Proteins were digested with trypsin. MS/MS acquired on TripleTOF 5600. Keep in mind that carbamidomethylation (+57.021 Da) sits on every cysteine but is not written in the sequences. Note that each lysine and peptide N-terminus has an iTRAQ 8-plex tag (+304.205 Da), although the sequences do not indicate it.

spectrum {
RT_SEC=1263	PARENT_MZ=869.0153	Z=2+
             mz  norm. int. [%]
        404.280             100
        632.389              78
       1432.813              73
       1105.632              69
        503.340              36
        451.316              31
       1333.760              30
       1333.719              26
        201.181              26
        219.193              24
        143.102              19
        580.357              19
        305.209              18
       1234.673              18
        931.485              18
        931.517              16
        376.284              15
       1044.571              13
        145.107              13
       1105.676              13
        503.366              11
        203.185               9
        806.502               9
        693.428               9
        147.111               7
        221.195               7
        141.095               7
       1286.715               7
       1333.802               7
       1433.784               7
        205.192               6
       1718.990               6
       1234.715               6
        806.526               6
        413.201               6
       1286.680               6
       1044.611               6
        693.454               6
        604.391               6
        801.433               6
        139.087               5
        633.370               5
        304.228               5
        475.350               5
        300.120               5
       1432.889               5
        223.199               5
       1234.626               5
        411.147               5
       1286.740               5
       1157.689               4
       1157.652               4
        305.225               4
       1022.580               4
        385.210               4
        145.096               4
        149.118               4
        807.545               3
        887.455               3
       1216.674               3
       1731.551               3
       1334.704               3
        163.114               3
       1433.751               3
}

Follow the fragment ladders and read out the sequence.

Precursor record: m/z 869.0153 | charge 2+ | neutral mass 1736.016 Da.

Beginning at water plus a proton (19.018), read the y ions from the C-terminus:
y1 451.316: +432.298 = K(+304.21)
y2 580.357: +129.041 = E
y3 693.454: +113.097 = L/I
y4 806.526: +113.072 = L/I
y(n) 1105.632: +299.106 = a gap that this step does not resolve
y(n) 1234.673: +129.041 = E
y(n) 1333.760: +99.087 = V
Last y ion to whole peptide (MH+): 403.26 = V with the terminal +304.21

Reading from the N-terminal end, the b series starts at a proton (1.007):
b1 404.280: +403.273 = V with the terminal +304.21
b2 503.340: +99.060 = V
b3 632.389: +129.049 = E
b(n) 931.517: +299.128 = a gap that this step does not resolve
b(n) 1157.689: +226.172 = a gap consistent with L/I + L/I
b(n) 1286.715: +129.026 = E
Subtract the last b ion from the whole peptide (MH+, less water): 432.30 = K(+304.21)

From these steps alone: VVE<299.128>LLEK. Leu and Ile weigh the same, so both are written L.

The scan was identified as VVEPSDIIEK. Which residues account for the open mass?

Gap 299.128 -> PSD (299.112)
Calculated mass 1736.018 Da; observed 1736.016 Da.

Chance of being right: 99%
Fragment matches:
y1: 451.316
y2: 580.357
y3: 693.454
y4: 806.526
y7: 1105.632
y8: 1234.673
y9: 1333.760
b1: 404.280
b2: 503.340
b3: 632.389
b6: 931.517
b7: 1044.571
b8: 1157.689
b9: 1286.715
y8-18: 1216.674
a1: 376.284
a2: 475.350
a3: 604.391
int PSD: 300.120
int VEPS: 413.201
intact tag: 305.209